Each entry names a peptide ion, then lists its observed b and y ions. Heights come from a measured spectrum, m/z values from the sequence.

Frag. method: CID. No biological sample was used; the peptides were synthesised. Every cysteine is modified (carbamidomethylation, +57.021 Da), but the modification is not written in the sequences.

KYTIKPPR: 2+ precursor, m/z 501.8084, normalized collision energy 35
175.119|112 y1
249.163|23 y4(2+)
272.172|71 y2
292.166|114 b2
305.705|28 y5(2+)
317.700|13 b5(2+)
356.229|183 y6(2+)
366.226|10 b6(2+)
369.224|419 y3
393.213|107 b3
437.761|1000 y7(2+)
497.319|140 y4
506.297|42 b4
610.404|201 y5
634.392|204 b5
711.451|404 y6
731.445|75 b6
828.498|62 b7
874.515|214 y7

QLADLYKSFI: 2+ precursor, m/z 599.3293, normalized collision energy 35
242.150|178 b2
279.170|188 y2
313.187|125 b3
329.184|8 y5(2+)
366.202|100 y3
385.726|17 y6(2+)
416.732|10 b7(2+)
428.214|83 b4
460.248|46 b8(2+)
478.758|101 y8(2+)
494.297|783 y4
533.782|404 b9(2+)
535.300|30 y9(2+)
541.298|179 b5
657.361|1000 y5
704.361|245 b6
770.445|387 y6
832.456|105 b7
885.472|417 y7
919.488|101 b8
956.509|620 y8
1066.557|166 b9
1069.593|9 y9

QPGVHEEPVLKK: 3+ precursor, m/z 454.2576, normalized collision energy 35
147.113|145 y1
194.650|12 y3(2+)
226.119|4 b2
244.184|11 y4(2+)
260.137|7 b5(2+)
275.208|43 y2
292.710|1000 y5(2+)
324.659|15 b6(2+)
357.231|156 y6(2+)
382.208|17 b4
388.292|284 y3
389.180|62 b7(2+)
421.753|162 y7(2+)
437.706|31 b8(2+)
487.241|90 b9(2+)
487.360|90 y4
490.282|295 y8(2+)
519.267|8 b5
539.816|25 y9(2+)
568.327|343 y10(2+)
584.413|724 y5
607.830|399 b11(2+)
616.854|46 y11(2+)
648.310|3 b6
713.456|54 y6
777.353|15 b7
842.498|46 y7
973.474|1 b9
1086.558|2 b10

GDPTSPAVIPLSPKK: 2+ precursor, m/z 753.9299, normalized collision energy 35
270.108|2 b3
275.208|5 y2
371.156|11 b4
372.261|20 y3
391.760|2 y7(2+)
441.295|10 y8(2+)
458.188|89 b5
459.293|28 y4
476.813|1 y9(2+)
525.340|17 y10(2+)
555.241|4 b6
568.856|54 y11(2+)
572.377|2 y5
619.379|9 y12(2+)
626.278|10 b7
667.906|1000 y13(2+)
669.429|246 y6
725.346|43 b8
725.419|43 y14(2+)
782.513|91 y7
838.430|126 b9
881.582|25 y8
935.483|1 b10
952.619|14 y9
1048.567|13 b11
1049.672|356 y10
1135.599|18 b12
1136.704|65 y11
1232.652|2 b13
1237.751|9 y12
1334.804|2 y13
1360.747|10 b14

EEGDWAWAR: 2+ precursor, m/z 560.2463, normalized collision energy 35
175.119|70 y1
246.156|494 y2
252.140|1 y4(2+)
259.092|37 b2
316.114|7 b3
345.180|15 y5(2+)
402.693|9 y6(2+)
431.141|61 b4
431.204|61 y7(2+)
432.235|1000 y3
495.725|10 y8(2+)
503.272|920 y4
617.220|35 b5
688.257|59 b6
689.352|368 y5
804.379|23 y6
861.400|170 y7
874.337|35 b7
945.374|19 b8
990.443|5 y8

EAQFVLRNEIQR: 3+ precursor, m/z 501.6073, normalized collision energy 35
152.092|1 y2(2+)
175.119|17 y1
201.087|12 b2
208.634|9 y3(2+)
273.156|4 y4(2+)
303.178|106 y2
329.146|15 b3
330.177|6 y5(2+)
408.228|373 y6(2+)
416.262|218 y3
422.737|15 b7(2+)
464.770|1000 y7(2+)
476.214|11 b4
479.759|20 b8(2+)
514.304|515 y8(2+)
544.280|19 b9(2+)
545.304|36 y4
575.282|9 b5
587.838|296 y9(2+)
600.822|7 b10(2+)
651.867|88 y10(2+)
659.347|117 y5
664.852|10 b11(2+)
687.386|9 y11(2+)
688.366|10 b6
844.468|1 b7
958.510|1 b8

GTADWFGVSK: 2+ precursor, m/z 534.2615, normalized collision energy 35
159.076|86 b2
230.114|22 b3
234.145|482 y2
269.155|1 y5(2+)
333.213|114 y3
345.140|222 b4
362.195|17 y6(2+)
390.235|528 y4
419.708|7 y7(2+)
455.227|452 y8(2+)
505.751|73 y9(2+)
537.303|16 y5
678.288|269 b6
723.382|599 y6
735.310|76 b7
834.378|575 b8
838.409|718 y7
909.446|1000 y8
921.410|97 b9

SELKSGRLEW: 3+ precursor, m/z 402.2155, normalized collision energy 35
205.097|150 y1
217.082|220 b2
229.634|3 b4(2+)
273.150|1 b5(2+)
302.166|3 y4(2+)
330.166|19 b3
334.140|8 y2
374.193|16 y6(2+)
379.711|12 b7(2+)
436.253|20 b8(2+)
438.240|44 y7(2+)
447.224|3 y3
458.261|3 b4
494.782|1000 y8(2+)
500.775|829 b9(2+)
545.293|1 b5
559.304|69 y9(2+)
602.314|1 b6
603.325|3 y4
660.346|5 y5
747.378|32 y6
758.416|1 b7
871.500|1 b8
875.473|1 y7